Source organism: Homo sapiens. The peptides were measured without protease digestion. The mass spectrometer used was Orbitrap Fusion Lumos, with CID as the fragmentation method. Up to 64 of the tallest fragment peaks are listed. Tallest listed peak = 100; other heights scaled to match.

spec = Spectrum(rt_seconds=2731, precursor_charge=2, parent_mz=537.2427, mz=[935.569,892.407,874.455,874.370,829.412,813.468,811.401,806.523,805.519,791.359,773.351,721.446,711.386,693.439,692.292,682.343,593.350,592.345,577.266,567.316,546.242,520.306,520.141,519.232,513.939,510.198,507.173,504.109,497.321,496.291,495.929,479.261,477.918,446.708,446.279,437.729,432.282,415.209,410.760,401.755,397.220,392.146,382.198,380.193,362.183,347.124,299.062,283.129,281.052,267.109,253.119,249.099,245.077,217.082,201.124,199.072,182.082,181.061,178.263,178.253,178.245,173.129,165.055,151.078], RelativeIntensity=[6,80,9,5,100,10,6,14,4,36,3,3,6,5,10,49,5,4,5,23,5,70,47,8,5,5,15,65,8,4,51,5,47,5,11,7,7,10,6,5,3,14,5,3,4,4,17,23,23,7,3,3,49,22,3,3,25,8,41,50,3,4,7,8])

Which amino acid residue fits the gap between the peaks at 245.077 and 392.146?
Peak-to-peak difference 147.069; matches phenylalanine (F), residue mass 147.068.

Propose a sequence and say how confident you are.
DEFDGKVTY
Probability correct: 99%
Runners-up: -

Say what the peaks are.
173.129 int VT-CO, 182.082 y1, 201.124 int VT, 217.082 a2, 245.077 b2, 283.129 y2, 382.198 y3, 392.146 b3, 415.209 y7^2+, 446.708 b8^2+, 507.173 b4, 567.316 y5, 682.343 y6, 692.292 b6, 773.351 b7-H2O, 791.359 b7, 811.401 y7-H2O, 829.412 y7, 892.407 b8
Another precursor seems to contribute: HEIVLKVAY (2+), giving 253.119 y2, 267.109 b2, 380.193 b3, 479.261 b4, 592.345 b5, 805.519 y7